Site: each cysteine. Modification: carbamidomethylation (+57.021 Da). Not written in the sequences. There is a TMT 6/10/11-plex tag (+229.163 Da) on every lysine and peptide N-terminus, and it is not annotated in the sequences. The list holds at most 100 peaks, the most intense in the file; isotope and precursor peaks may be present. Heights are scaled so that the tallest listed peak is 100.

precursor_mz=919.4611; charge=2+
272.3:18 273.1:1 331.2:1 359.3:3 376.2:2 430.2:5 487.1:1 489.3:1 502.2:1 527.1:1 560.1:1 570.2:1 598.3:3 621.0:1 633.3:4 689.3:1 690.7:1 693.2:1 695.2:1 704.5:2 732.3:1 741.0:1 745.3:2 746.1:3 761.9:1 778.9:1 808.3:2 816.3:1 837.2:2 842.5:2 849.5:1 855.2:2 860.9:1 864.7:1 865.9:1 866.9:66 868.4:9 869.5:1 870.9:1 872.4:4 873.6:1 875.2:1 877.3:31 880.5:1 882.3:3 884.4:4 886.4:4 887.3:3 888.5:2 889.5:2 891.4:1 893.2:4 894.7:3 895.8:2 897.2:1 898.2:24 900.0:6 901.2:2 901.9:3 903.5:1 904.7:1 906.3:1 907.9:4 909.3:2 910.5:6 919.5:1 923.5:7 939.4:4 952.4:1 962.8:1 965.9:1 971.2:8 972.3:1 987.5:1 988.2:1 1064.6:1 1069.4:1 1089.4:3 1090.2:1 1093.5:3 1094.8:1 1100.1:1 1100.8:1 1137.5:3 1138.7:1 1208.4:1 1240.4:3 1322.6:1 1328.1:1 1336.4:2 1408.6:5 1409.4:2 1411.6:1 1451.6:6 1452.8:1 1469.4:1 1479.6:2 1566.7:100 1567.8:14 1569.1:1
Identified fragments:
| m/z | ion |
|---|---|
| 272.3 | y_2 +PR |
| 1240.4 | y_12 |
| 1408.6 | y_14 +PA |
| 1479.6 | y_15 +A |
| 359.3 | b_1 +E |
| 430.2 | b_2 +A |
| 598.3 | b_4 +PA |
| 923.5 | b_7 +PLD |
| 1093.5 | b_9 +VA |
| 1451.6 | b_13 |
| 1566.7 | b_14 +D |
| 898.2 | y_9-NH3 |
| 910.5 | precursor-H2O 2+ |
| 1452.8 | b_13 isotope |
| 1567.8 | b_14 isotope |
Call: EAPAPLDVAGGEDDPR (confidence 0.99)
Mods: only the fixed ones
Monoisotopic mass: 1836.9057 Da
Mass error: +1.1 ppm
Protein match: Inactive phospholipase C-like protein 1 (Plcl1, Q3USB7)
Residues: 9-24
Order not fixed by the main ion series: P3-A4, P5-D7, V8-A9, G10-D13, P15-R16

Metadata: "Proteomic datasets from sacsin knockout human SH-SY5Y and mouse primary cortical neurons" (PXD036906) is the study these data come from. Sample species: Mus musculus. Peptides were generated by digestion with trypsin. Fragmentation mode: CID. The fragment scans are low resolution (about ±0.5 m/z).